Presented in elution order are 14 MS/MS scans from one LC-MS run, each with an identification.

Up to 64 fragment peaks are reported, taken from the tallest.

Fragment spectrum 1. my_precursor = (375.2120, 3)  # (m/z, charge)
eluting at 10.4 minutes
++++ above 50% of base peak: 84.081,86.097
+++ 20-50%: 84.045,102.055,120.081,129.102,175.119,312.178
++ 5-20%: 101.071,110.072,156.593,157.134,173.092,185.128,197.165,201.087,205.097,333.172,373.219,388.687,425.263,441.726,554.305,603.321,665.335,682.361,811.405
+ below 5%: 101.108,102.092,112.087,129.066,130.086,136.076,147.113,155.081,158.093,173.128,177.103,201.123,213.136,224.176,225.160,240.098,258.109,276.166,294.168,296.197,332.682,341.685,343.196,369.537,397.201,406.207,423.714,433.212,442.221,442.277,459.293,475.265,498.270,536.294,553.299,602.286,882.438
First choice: KLAEQELHR
Chance of being right: 99%
Fragment assignments:
- 175.119: y1
- 312.178: y2
- 156.593: y2++
- 425.263: y3
- 213.136: y3++
- 554.305: y4
- 682.361: y5
- 341.685: y5++
- 811.405: y6
- 406.207: y6++
- 882.438: y7
- 441.726: y7++
- 498.270: y8++
- 475.265: b8++
- 158.093: y1-NH3
- 294.168: y2-H2O
- 536.294: y4-H2O
- 665.335: y5-NH3
- 332.682: y5-H2O++
- 333.172: y5-NH3++
- 397.201: y6-H2O++
- 433.212: y7-NH3++
- 224.176: b2-H2O
- 225.160: b2-NH3
- 296.197: b3-NH3
- 553.299: b5-NH3
- 101.108: a1
- 369.537: precursor-NH3+++
- 157.134: internal-LA-CO
- 173.092: internal-AE-CO
- 185.128: internal-LA
- 201.087: internal-AE
- 240.098: internal-EQ-H2O
- 258.109: internal-EQ
- 84.045: imm E-H2O
- 84.081: imm K-NH3
- 86.097: imm L/I
- 101.071: imm Q
- 102.055: imm E
- 110.072: imm H
- 112.087: imm R-NH3

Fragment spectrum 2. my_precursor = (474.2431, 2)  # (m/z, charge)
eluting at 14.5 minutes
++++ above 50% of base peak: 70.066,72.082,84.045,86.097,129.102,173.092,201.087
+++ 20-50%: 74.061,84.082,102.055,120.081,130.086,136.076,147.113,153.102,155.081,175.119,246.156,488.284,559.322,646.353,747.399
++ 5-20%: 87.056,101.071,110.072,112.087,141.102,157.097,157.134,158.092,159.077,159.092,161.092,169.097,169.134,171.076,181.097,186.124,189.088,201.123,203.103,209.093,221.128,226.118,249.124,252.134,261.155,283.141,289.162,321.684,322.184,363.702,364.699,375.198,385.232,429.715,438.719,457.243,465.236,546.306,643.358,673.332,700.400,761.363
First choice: AETSALEAR
Chance of being right: 99%
Fragment assignments:
- 175.119: y1
- 246.156: y2
- 375.198: y3
- 488.284: y4
- 559.322: y5
- 646.353: y6
- 747.399: y7
- 201.087: b2
- 158.092: y1-NH3
- 429.715: y8-H2O++
- 173.092: a2
- 465.236: precursor-H2O++
- 74.061: imm T
- 84.045: imm E-H2O
- 86.097: imm L/I
- 102.055: imm E
- 112.087: imm R-NH3

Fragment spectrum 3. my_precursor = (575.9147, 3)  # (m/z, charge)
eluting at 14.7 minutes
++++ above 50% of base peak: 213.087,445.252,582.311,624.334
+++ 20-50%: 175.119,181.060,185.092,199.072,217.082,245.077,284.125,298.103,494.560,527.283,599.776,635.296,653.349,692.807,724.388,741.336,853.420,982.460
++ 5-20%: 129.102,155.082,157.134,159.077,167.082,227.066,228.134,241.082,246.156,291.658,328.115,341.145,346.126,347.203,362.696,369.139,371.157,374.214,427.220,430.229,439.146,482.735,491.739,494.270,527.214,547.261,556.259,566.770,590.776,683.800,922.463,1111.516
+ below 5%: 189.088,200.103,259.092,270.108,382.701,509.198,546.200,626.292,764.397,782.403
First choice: EDPDASEEEAAHAQAR
Chance of being right: 99%
Fragment assignments:
- 175.119: y1
- 246.156: y2
- 374.214: y3
- 445.252: y4
- 582.311: y5
- 291.658: y5++
- 653.349: y6
- 724.388: y7
- 362.696: y7++
- 853.420: y8
- 427.220: y8++
- 982.460: y9
- 491.739: y9++
- 1111.516: y10
- 556.259: y10++
- 599.776: y11++
- 635.296: y12++
- 692.807: y13++
- 741.336: y14++
- 494.560: y14+++
- 245.077: b2
- 482.735: y9-H2O++
- 547.261: y10-H2O++
- 590.776: y11-H2O++
- 626.292: y12-H2O++
- 683.800: y13-H2O++
- 227.066: b2-H2O
- 439.146: b4-H2O
- 217.082: a2
- 159.077: internal-AS
- 185.092: internal-DP-CO
- 200.103: internal-AQ
- 213.087: internal-DP
- 241.082: internal-EE-H2O
- 259.092: internal-EE
- 284.125: internal-PDA
- 328.115: internal-DPD
- 346.126: internal-SEE
- 371.157: internal-PDAS

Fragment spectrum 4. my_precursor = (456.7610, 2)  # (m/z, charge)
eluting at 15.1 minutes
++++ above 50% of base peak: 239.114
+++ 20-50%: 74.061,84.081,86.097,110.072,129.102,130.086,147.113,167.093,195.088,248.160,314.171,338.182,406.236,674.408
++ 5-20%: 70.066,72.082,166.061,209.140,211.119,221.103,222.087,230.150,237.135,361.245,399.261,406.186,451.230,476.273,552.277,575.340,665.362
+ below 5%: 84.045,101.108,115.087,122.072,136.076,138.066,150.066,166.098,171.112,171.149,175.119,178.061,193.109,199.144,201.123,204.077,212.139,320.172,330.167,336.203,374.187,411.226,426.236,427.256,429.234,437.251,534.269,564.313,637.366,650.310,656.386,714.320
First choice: THVVDITK
Chance of being right: 99%
Fragment assignments:
- 147.113: y1
- 248.160: y2
- 361.245: y3
- 476.273: y4
- 575.340: y5
- 674.408: y6
- 406.236: y7++
- 239.114: b2
- 338.182: b3
- 437.251: b4
- 552.277: b5
- 665.362: b6
- 129.102: y1-H2O
- 130.086: y1-NH3
- 230.150: y2-H2O
- 221.103: b2-H2O
- 320.172: b3-H2O
- 534.269: b5-H2O
- 74.061: a1
- 211.119: a2
- 637.366: a6
- 171.149: internal-VV-CO
- 199.144: internal-VV
- 209.140: internal-HV-CO
- 237.135: internal-HV
- 314.171: internal-VVD
- 330.167: internal-DIT
- 336.203: internal-HVV
- 427.256: internal-VVDI
- 429.234: internal-VDIT
- 451.230: internal-HVVD
- 72.082: imm V
- 84.081: imm K-NH3
- 86.097: imm L/I
- 101.108: imm K
- 110.072: imm H

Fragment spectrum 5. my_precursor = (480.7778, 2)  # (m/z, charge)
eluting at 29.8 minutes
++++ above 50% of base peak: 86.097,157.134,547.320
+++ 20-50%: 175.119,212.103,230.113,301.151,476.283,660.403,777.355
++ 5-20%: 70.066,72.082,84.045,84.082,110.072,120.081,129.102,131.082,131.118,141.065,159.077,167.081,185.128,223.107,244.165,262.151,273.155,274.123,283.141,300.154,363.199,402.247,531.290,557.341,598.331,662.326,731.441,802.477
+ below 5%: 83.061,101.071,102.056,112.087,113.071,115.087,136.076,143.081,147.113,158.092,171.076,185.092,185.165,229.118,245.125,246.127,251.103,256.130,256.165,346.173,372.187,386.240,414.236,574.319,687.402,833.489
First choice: ASAAIALTSR
Chance of being right: 99%
Fragment assignments:
- 175.119: y1
- 262.151: y2
- 363.199: y3
- 476.283: y4
- 547.320: y5
- 660.403: y6
- 731.441: y7
- 802.477: y8
- 159.077: b2
- 230.113: b3
- 301.151: b4
- 414.236: b5
- 158.092: y1-NH3
- 245.125: y2-NH3
- 346.173: y3-NH3
- 141.065: b2-H2O
- 212.103: b3-H2O
- 283.141: b4-H2O
- 131.082: a2
- 273.155: a4
- 386.240: a5
- 115.087: internal-AA-CO
- 143.081: internal-AA
- 256.165: internal-AAI
- 86.097: imm L/I
- 112.087: imm R-NH3
Apparently also in the isolation window: ALDMEQVR, 2+, precursor 481.24. Ions: b2 185.128, b3 300.154, y3 402.247, y4 531.290, y5 662.326, y6 777.355

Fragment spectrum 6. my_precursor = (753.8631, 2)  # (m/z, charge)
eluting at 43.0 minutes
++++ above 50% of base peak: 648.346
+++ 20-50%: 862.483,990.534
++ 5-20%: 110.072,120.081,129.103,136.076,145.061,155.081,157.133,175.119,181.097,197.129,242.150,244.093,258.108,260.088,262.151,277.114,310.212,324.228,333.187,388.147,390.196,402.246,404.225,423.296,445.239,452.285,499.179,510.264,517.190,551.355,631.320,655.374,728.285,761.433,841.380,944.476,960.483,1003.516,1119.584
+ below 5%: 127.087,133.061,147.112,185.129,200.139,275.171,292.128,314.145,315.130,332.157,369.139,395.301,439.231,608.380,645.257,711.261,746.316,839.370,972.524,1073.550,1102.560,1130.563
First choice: SGDQEQTIPFAASR
Chance of being right: 99%
Fragment assignments:
- 175.119: y1
- 262.151: y2
- 333.187: y3
- 404.225: y4
- 648.346: y6
- 761.433: y7
- 862.483: y8
- 990.534: y9
- 1119.584: y10
- 145.061: b2
- 260.088: b3
- 388.147: b4
- 517.190: b5
- 631.320: y6-NH3
- 972.524: y9-H2O
- 1102.560: y10-NH3
- 499.179: b5-H2O
- 728.285: b7-H2O
- 244.093: internal-DQ
- 258.108: internal-QE
- 120.081: imm F

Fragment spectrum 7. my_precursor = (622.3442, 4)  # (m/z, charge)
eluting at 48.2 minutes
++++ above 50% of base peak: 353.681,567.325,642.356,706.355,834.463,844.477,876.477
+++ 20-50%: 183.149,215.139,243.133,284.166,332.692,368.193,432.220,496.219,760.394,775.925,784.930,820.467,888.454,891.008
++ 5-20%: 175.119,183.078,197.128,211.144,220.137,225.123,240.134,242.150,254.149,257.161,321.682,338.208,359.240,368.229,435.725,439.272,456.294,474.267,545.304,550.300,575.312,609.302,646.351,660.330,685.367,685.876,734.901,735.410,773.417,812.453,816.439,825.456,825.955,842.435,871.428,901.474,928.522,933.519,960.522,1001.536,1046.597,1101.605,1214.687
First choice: KAPAAQPAPGVRPEPTVLPLSSM(ox)R
Chance of being right: 99%
Fragment assignments:
- 175.119: y1
- 496.219: y4
- 609.302: y5
- 706.355: y6
- 353.681: y6++
- 876.477: y16++
- 960.522: y18++
- 368.229: b4
- 220.137: b5++
- 567.325: b6
- 284.166: b6++
- 332.692: b7++
- 735.410: b8
- 685.876: b14++
- 784.930: b16++
- 834.463: b17++
- 891.008: b18++
- 432.220: y4-CH4SO
- 545.304: y5-CH4SO
- 642.356: y6-CH4SO
- 321.682: y6-CH4SO++
- 901.474: y8-NH3
- 1001.536: y9-H2O
- 844.477: y16-CH4SO++
- 928.522: y18-CH4SO++
- 550.300: b6-NH3
- 775.925: b16-H2O++
- 825.456: b17-H2O++
- 825.955: b17-NH3++
- 183.149: internal-LP-CO
- 211.144: internal-LP
- 240.134: internal-APA
- 254.149: internal-PGV
- 368.193: internal-PAAQ

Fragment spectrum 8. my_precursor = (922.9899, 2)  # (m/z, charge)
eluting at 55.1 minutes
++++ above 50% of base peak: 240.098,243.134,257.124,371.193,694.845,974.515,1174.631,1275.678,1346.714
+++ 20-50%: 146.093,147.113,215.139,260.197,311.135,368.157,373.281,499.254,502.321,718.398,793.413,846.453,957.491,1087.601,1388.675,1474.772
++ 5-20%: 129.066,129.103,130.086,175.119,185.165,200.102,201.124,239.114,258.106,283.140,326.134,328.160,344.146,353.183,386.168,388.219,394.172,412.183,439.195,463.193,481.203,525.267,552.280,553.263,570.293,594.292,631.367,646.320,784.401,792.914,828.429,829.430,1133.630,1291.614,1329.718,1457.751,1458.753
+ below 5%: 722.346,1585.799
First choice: LEQQATSLQQSEELLK
Chance of being right: 90%
Fragment assignments:
- 147.113: y1
- 260.197: y2
- 373.281: y3
- 502.321: y4
- 631.367: y5
- 718.398: y6
- 846.453: y7
- 974.515: y8
- 1087.601: y9
- 1174.631: y10
- 1275.678: y11
- 1346.714: y12
- 1474.772: y13
- 243.134: b2
- 371.193: b3
- 499.254: b4
- 570.293: b5
- 129.103: y1-H2O
- 130.086: y1-NH3
- 829.430: y7-NH3
- 957.491: y8-NH3
- 1457.751: y13-NH3
- 792.914: y14-H2O++
- 793.413: y14-NH3++
- 353.183: b3-H2O
- 552.280: b5-H2O
- 553.263: b5-NH3
- 215.139: a2
- 200.102: internal-QA
- 201.124: internal-SL
- 240.098: internal-EQ-H2O
- 257.124: internal-QQ
- 258.106: internal-EQ
- 328.160: internal-QQA
- 368.157: internal-EQQ-H2O
- 386.168: internal-EQQ
- 1458.753: y13-NH3 isotope

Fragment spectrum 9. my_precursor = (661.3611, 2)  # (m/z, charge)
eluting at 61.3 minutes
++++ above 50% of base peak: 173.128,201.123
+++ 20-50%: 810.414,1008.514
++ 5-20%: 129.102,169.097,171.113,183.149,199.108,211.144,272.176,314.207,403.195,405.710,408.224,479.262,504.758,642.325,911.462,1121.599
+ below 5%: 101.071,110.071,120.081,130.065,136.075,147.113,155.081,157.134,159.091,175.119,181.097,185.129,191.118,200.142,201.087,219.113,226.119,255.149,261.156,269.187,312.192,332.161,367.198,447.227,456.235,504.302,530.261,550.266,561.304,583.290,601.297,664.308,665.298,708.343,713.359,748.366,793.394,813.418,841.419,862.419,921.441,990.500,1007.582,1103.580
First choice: TVLPTPAYAFNK
Chance of being right: 99%
Fragment assignments:
- 147.113: y1
- 261.156: y2
- 408.224: y3
- 479.262: y4
- 642.325: y5
- 713.359: y6
- 810.414: y7
- 405.710: y7++
- 911.462: y8
- 456.235: y8++
- 1008.514: y9
- 504.758: y9++
- 1121.599: y10
- 561.304: y10++
- 201.123: b2
- 314.207: b3
- 129.102: y1-H2O
- 793.394: y7-NH3
- 447.227: y8-H2O++
- 990.500: y9-H2O
- 1103.580: y10-H2O
- 173.128: a2
- 169.097: internal-PA
- 171.113: internal-PT-CO
- 181.097: internal-PT-H2O
- 183.149: internal-LP-CO
- 191.118: internal-AF-CO
- 199.108: internal-PT
- 211.144: internal-LP
- 219.113: internal-AF
- 312.192: internal-LPT
- 332.161: internal-PAY
- 367.198: internal-PTPA
- 403.195: internal-PAYA
- 530.261: internal-PTPAY
- 550.266: internal-PAYAF
- 601.297: internal-PTPAYA
- 664.308: internal-PAYAFN
- 120.081: imm F
- 136.075: imm Y

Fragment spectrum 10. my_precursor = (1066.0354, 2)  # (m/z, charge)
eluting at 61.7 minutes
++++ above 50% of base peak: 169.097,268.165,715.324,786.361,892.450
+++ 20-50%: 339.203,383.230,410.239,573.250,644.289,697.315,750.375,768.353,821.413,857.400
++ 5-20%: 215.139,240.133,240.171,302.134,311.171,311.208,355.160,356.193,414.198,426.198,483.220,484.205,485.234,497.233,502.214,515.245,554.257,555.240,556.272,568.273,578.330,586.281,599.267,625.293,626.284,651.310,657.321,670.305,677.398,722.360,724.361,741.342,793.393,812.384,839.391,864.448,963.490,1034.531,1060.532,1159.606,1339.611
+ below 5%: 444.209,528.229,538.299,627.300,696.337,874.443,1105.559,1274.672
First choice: AETEAAAAAAPAGEGAPAVAAPAVP
Chance of being right: 90%
Fragment assignments:
- 215.139: y2
- 383.230: y4
- 1274.672: y15
- 302.134: b3
- 502.214: b5
- 573.250: b6
- 644.289: b7
- 715.324: b8
- 786.361: b9
- 857.400: b10
- 1339.611: b16
- 268.165: y3-H2O
- 1159.606: y14-H2O
- 484.205: b5-H2O
- 555.240: b6-H2O
- 626.284: b7-H2O
- 697.315: b8-H2O
- 768.353: b9-H2O
- 839.391: b10-H2O
- 240.133: internal-AAP
- 311.171: internal-AAAP
- 339.203: internal-APAV
- 355.160: internal-PAGE
- 410.239: internal-PAVAA
- 483.220: internal-PAGEGA

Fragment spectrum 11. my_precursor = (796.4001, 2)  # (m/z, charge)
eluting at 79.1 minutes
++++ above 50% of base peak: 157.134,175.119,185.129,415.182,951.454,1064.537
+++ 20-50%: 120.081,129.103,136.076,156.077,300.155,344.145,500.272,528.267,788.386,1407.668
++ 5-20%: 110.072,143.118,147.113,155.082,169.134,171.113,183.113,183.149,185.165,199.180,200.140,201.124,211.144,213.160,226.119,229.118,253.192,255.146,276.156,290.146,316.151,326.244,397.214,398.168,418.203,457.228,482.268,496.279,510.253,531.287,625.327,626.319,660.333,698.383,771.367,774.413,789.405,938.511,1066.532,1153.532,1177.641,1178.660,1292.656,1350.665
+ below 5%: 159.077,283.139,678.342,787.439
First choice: AIDDIIYQEIQDR
Chance of being right: 99%
Fragment assignments:
- 175.119: y1
- 290.146: y2
- 418.203: y3
- 531.287: y4
- 660.333: y5
- 788.386: y6
- 951.454: y7
- 1064.537: y8
- 1292.656: y10
- 1407.668: y11
- 185.129: b2
- 300.155: b3
- 415.182: b4
- 528.267: b5
- 771.367: y6-NH3
- 510.253: b5-H2O
- 157.134: a2
- 500.272: a5
- 201.124: internal-ID-CO
- 229.118: internal-ID
- 344.145: internal-IDD
- 457.228: internal-IDDI
- 136.076: imm Y

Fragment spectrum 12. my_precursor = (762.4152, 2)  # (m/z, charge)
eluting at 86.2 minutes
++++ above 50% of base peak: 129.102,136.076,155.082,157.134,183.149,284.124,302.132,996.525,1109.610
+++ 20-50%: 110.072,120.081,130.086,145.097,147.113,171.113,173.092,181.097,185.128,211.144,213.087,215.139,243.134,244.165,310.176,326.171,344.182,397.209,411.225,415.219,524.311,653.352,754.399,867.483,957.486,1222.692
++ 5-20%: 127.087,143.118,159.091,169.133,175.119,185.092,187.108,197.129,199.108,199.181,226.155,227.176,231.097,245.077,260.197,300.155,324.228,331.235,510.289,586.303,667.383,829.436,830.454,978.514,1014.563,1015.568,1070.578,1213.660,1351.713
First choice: ATELLELTELTYK
Chance of being right: 99%
Fragment assignments:
- 147.113: y1
- 310.176: y2
- 411.225: y3
- 524.311: y4
- 653.352: y5
- 754.399: y6
- 867.483: y7
- 996.525: y8
- 1109.610: y9
- 1222.692: y10
- 173.092: b2
- 302.132: b3
- 415.219: b4
- 129.102: y1-H2O
- 130.086: y1-NH3
- 978.514: y8-H2O
- 155.082: b2-H2O
- 284.124: b3-H2O
- 397.209: b4-H2O
- 510.289: b5-H2O
- 145.097: a2
- 197.129: internal-LT-H2O
- 199.181: internal-LL-CO
- 213.087: internal-TE-H2O
- 215.139: internal-LT
- 227.176: internal-LL
- 231.097: internal-TE
- 243.134: internal-EL
- 326.171: internal-TEL-H2O
- 344.182: internal-TEL
- 136.076: imm Y

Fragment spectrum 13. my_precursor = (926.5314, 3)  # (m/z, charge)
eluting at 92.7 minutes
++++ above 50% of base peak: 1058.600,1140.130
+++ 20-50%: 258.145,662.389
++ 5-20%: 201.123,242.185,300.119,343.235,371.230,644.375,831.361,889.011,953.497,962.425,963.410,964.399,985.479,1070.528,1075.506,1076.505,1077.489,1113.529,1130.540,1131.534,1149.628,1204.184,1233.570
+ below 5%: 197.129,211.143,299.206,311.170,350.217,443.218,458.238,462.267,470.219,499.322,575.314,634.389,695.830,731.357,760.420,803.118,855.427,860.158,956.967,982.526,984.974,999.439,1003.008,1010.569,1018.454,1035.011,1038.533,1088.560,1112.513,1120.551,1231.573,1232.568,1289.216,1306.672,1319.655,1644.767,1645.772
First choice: SLGLKYPLEGIVIAGGARPIIYGTYR
Chance of being right: 90%
Fragment assignments:
- 982.526: y8
- 889.011: y17++
- 1140.130: y21++
- 1204.184: y22++
- 1289.216: y24++
- 201.123: b2
- 258.145: b3
- 371.230: b4
- 499.322: b5
- 662.389: b6
- 1058.600: b10
- 1306.672: y12-NH3
- 644.375: b6-H2O
- 343.235: a4
- 634.389: a6
- 211.143: internal-PL
- 242.185: internal-LK
- 299.206: internal-GLK
- 462.267: internal-GLKY

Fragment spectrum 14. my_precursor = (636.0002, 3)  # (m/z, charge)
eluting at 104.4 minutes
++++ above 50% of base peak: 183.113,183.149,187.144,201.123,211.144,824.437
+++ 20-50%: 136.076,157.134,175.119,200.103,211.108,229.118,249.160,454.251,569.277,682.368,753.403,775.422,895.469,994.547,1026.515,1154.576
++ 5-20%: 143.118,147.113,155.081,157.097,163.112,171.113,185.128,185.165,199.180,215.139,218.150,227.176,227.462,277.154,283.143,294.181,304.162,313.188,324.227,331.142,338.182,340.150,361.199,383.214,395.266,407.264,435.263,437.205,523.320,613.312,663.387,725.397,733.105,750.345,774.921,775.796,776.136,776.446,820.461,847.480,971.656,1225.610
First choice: EVEPLLAQMAAALDAAHR
Chance of being right: 99%
Fragment assignments:
- 175.119: y1
- 383.214: y3
- 454.251: y4
- 569.277: y5
- 682.368: y6
- 753.403: y7
- 824.437: y8
- 895.469: y9
- 1026.515: y10
- 1154.576: y11
- 1225.610: y12
- 613.312: y12++
- 774.921: y15++
- 229.118: b2
- 211.108: b2-H2O
- 340.150: b3-H2O
- 437.205: b4-H2O
- 201.123: a2
- 157.134: internal-LA-CO
- 183.149: internal-PL-CO
- 185.128: internal-LA
- 199.180: internal-LL-CO
- 200.103: internal-AQ
- 211.144: internal-PL
- 227.176: internal-LL
- 313.188: internal-LAQ
- 324.227: internal-PLL
- 331.142: internal-AQM
- 395.266: internal-PLLA
- 523.320: internal-PLLAQ
- 775.422: y15++ isotope

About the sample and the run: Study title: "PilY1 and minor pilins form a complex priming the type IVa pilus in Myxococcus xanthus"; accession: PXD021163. The sample was taken from Myxococcus xanthus DK 1622. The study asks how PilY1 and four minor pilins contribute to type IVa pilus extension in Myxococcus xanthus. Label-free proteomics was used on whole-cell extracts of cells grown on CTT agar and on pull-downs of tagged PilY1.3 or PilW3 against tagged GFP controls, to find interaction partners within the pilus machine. Proteolysis: trypsin. Recorded on Q Exactive.